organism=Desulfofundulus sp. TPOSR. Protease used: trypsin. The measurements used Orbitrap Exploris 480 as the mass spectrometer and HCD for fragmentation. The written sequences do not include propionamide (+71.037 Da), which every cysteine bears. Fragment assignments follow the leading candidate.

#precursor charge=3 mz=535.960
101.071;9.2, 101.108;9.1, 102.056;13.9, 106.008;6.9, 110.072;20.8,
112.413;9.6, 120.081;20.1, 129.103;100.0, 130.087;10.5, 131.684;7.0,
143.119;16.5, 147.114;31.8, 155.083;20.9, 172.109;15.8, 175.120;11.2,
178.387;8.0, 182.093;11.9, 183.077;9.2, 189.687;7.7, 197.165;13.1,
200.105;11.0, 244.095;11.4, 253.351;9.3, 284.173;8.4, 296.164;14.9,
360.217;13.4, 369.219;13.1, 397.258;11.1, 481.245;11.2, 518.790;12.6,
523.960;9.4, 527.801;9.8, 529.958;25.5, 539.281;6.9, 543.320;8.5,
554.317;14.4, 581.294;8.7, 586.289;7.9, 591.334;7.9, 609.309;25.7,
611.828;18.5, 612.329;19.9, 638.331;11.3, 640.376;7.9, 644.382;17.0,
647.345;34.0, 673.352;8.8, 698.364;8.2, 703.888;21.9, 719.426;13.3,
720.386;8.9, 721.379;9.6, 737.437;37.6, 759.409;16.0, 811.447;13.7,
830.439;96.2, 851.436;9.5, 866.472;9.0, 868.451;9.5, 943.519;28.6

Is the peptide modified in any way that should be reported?
No.

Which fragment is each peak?
101.071 a1 | 101.108 imm. K | 102.056 imm. E | 110.072 imm. H | 129.103 y1-H2O | 130.087 y1-NH3 | 147.114 y1 | 172.109 a2 | 182.093 b2-H2O | 183.077 b2-NH3 | 200.105 b2 | 244.095 int DAG | 284.173 y2 | 296.164 b3-NH3 | 360.217 y6-H2O^2+ | 369.219 y6^2+ | 397.258 y3 | 481.245 b5-H2O | 518.790 y9^2+ | 529.958 parent-H2O^3+ | 539.281 b11-NH3^2+ | 554.317 y10^2+ | 609.309 b7-H2O | 611.828 y11^2+ | 612.329 y11^2+ 13C | 638.331 y12-H2O^2+ | 640.376 y5 | 647.345 y12^2+ | 703.888 y13^2+ | 719.426 y6-H2O | 721.379 b14-H2O^2+ | 737.437 y6 | 851.436 b9-H2O | 866.472 y7

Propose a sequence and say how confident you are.
QALADAGLEPKDIHK
Est. probability: 0.99
Close rivals: none

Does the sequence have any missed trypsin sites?
Cleavage was missed after K11, for a total of 1.